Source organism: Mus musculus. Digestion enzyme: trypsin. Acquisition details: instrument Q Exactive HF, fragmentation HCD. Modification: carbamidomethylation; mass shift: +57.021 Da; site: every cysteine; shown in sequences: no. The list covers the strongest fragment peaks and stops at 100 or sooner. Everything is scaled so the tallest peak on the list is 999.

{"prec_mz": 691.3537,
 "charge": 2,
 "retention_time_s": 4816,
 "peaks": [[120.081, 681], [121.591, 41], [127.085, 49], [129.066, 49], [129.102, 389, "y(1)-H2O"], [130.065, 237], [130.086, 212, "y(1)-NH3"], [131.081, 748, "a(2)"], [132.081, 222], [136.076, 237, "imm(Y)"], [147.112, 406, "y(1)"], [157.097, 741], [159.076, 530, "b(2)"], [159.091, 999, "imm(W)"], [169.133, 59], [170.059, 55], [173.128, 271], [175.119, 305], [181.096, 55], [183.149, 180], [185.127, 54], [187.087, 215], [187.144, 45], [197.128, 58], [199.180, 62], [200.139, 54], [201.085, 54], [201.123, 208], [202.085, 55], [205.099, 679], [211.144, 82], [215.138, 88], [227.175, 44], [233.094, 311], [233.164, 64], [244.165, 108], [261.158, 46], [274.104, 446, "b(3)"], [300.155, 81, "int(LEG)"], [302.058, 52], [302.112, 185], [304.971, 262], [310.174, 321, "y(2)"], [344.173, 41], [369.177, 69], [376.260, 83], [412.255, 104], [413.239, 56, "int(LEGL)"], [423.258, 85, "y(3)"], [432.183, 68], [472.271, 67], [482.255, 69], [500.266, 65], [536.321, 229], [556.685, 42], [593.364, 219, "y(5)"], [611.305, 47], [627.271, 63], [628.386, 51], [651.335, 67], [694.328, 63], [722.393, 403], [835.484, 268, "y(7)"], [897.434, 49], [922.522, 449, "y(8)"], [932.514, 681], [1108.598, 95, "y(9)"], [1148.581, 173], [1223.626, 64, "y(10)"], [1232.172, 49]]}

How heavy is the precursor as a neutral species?
Neutral mass = 2 × (m/z − 1.00728) = 1380.693 Da.

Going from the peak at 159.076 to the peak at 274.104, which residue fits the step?
A difference of 115.028 is observed; it matches aspartate (D), residue mass 115.027.

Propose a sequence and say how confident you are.
1. SADWSLEGLLYK (prob. 90%)

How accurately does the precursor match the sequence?
Referenced to the computed m/z of 691.3535, the error is +0.2 ppm.

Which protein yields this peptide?
Histone-arginine methyltransferase METTL23 (Mettl23, A2AA28), residues 199 to 210.

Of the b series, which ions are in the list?
b2 and b3.